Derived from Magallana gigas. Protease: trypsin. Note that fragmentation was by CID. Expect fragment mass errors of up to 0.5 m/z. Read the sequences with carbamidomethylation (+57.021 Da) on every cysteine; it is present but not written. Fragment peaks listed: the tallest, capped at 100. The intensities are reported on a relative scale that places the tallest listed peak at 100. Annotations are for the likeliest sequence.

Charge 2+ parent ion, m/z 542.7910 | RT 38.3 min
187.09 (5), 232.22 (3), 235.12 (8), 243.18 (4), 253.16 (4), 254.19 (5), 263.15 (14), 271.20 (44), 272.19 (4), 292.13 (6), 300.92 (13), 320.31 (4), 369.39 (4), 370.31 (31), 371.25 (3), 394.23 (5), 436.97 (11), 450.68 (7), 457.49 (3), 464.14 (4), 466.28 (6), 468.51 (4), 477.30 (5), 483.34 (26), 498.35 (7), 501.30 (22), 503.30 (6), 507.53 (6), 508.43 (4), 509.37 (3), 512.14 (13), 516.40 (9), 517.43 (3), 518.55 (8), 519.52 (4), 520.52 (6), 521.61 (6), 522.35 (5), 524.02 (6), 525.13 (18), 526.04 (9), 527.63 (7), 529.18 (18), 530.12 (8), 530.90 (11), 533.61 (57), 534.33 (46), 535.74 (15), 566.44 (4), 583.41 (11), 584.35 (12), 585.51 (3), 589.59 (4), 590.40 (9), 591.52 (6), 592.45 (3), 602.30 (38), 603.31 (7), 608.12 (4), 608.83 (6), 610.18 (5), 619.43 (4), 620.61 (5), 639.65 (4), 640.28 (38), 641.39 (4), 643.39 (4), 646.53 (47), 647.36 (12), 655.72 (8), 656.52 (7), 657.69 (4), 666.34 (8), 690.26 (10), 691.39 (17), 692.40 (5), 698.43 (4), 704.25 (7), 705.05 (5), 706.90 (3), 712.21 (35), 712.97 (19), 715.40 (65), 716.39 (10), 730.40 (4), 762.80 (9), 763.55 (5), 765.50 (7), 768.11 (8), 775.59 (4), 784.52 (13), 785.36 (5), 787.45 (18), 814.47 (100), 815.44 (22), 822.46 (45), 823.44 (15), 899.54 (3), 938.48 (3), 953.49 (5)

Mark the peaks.
y4 (501.30); y5 +T (602.30); y6 +I (715.40); y7 +V (814.47); b3 +NGV (271.20); b4 +V (370.31); b5 +I (483.34); b6 +T (584.35); y6-NH3 (698.43); y9-NH3 (953.49); b3-H2O (253.16); b3-NH3 (254.19); b5-NH3 (466.28); b6-H2O (566.44); a3 (243.18); precursor-H2O^2 (533.61); b4 13C (371.25); b6 13C (585.51); y5 13C (603.31); y6 13C (716.39); y7 13C (815.44)

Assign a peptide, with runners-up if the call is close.
NGVVITPDNR - near certain

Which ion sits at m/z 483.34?
The peak at m/z 483.34 is assigned to b5, which represents the first 5 residues (NGVVI), charge 1+.

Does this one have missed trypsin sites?
No, none.